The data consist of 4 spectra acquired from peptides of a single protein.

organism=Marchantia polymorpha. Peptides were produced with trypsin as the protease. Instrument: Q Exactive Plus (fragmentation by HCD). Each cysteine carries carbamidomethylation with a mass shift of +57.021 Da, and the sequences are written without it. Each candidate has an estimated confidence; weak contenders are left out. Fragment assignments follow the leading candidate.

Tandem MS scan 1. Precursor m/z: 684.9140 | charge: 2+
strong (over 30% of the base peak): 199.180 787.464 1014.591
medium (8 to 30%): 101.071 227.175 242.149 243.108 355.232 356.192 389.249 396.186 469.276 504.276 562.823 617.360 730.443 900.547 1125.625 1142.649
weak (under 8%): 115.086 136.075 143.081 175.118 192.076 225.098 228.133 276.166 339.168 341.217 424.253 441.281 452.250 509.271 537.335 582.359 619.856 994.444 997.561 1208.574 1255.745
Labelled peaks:
m/z 175.118: y1 +R
m/z 276.166: y2 +T
m/z 389.249: y3 +I
m/z 504.276: y4 +D
m/z 617.360: y5 +I
m/z 730.443: y6 +L
m/z 787.464: y7 +G
m/z 900.547: y8 +L
m/z 1014.591: y9 +N
m/z 1142.649: y10 +Q
m/z 227.175: b2 +IL
m/z 355.232: b3 +Q
m/z 469.276: b4 +N
m/z 582.359: b5 +L
m/z 997.561: y9-NH3
m/z 1125.625: y10-NH3
m/z 562.823: y10-H2O++
m/z 619.856: y11-NH3++
m/z 452.250: b4-NH3
m/z 199.180: a2
m/z 441.281: a4
m/z 228.133: internal-NL
m/z 242.149: internal-LQ
m/z 243.108: internal-QN
m/z 356.192: internal-LQN
m/z 101.071: imm(Q)
ID: ILQNLGLIDITR
Conf.: very strong

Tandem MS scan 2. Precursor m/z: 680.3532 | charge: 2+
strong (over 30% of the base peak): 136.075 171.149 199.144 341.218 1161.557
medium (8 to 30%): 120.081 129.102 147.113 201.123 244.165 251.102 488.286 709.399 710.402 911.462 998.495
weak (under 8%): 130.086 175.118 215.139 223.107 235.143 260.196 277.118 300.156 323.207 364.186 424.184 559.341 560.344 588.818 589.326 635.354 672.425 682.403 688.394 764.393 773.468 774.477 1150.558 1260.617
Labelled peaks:
m/z 147.113: y1 +K
m/z 244.165: y2 +P
m/z 341.218: y3 +P
m/z 488.286: y4 +F
m/z 635.354: y5 +F
m/z 764.393: y6 +E
m/z 911.462: y7 +F
m/z 998.495: y8 +S
m/z 1161.557: y9 +Y
m/z 1260.617: y10 +V
m/z 199.144: b2 +VV
m/z 129.102: y1-H2O
m/z 130.086: y1-NH3
m/z 323.207: y3-H2O
m/z 171.149: a2
m/z 223.107: internal-YS-CO
m/z 251.102: internal-YS
m/z 277.118: internal-FE
m/z 424.184: internal-FEF
m/z 120.081: imm(F)
m/z 136.075: imm(Y)
ID: VVYSFEFFPPK
Conf.: very strong

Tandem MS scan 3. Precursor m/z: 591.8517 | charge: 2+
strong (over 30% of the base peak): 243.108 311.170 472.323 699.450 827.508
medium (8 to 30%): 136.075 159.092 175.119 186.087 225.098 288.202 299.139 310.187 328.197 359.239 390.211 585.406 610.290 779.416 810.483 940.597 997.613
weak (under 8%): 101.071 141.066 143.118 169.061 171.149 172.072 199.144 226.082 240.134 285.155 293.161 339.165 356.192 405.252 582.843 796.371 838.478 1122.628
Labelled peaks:
m/z 175.119: y1 +R
m/z 288.202: y2 +L
m/z 359.239: y3 +A
m/z 472.323: y4 +L
m/z 585.406: y5 +I
m/z 699.450: y6 +N
m/z 827.508: y7 +Q
m/z 940.597: y8 +I
m/z 997.613: y9 +G
m/z 186.087: b2 +AN
m/z 243.108: b3 +G
m/z 356.192: b4 +I
m/z 810.483: y7-NH3
m/z 169.061: b2-NH3
m/z 225.098: b3-H2O
m/z 226.082: b3-NH3
m/z 339.165: b4-NH3
m/z 328.197: a4
m/z 582.843: p-H2O++
m/z 172.072: internal-NG
m/z 285.155: internal-NGI
m/z 101.071: imm(Q)
ID: ANGIQNILALR
Conf.: very strong

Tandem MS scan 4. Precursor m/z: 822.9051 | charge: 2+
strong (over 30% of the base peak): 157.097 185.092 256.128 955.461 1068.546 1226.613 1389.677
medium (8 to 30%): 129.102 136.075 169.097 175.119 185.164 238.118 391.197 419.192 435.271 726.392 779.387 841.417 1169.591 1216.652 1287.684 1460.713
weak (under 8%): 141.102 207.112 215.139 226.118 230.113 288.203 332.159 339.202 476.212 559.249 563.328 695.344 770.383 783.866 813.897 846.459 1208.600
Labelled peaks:
m/z 175.119: y1 +R
m/z 288.203: y2 +L
m/z 435.271: y3 +F
m/z 563.328: y4 +Q
m/z 726.392: y5 +Y
m/z 841.417: y6 +D
m/z 955.461: y7 +N
m/z 1068.546: y8 +L
m/z 1169.591: y9 +T
m/z 1226.613: y10 +G
m/z 1389.677: y11 +Y
m/z 695.344: y11++
m/z 1460.713: y12 +A
m/z 779.387: y13++ +P
m/z 185.092: b2 +SP
m/z 256.128: b3 +A
m/z 419.192: b4 +Y
m/z 476.212: b5 +G
m/z 1208.600: y10-H2O
m/z 770.383: y13-H2O++
m/z 238.118: b3-H2O
m/z 559.249: b6-H2O
m/z 157.097: a2
m/z 391.197: a4
m/z 813.897: p-H2O++
m/z 141.102: internal-PA-CO
m/z 169.097: internal-PA
m/z 215.139: internal-TL
m/z 332.159: internal-PAY
m/z 136.075: imm(Y)
ID: SPAYGTLNDYQFLR
Conf.: very strong

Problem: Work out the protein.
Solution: methylenetetrahydrofolate reductase (NADH) (AXG93_544s1010, A0A176VGK9).

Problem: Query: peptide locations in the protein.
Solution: VVYSFEFFPPK (16-26), ANGIQNILALR (101-111), ILQNLGLIDITR (296-307), SPAYGTLNDYQFLR (359-372).

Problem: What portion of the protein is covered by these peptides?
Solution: 8% coverage, from 48 of 592 residues.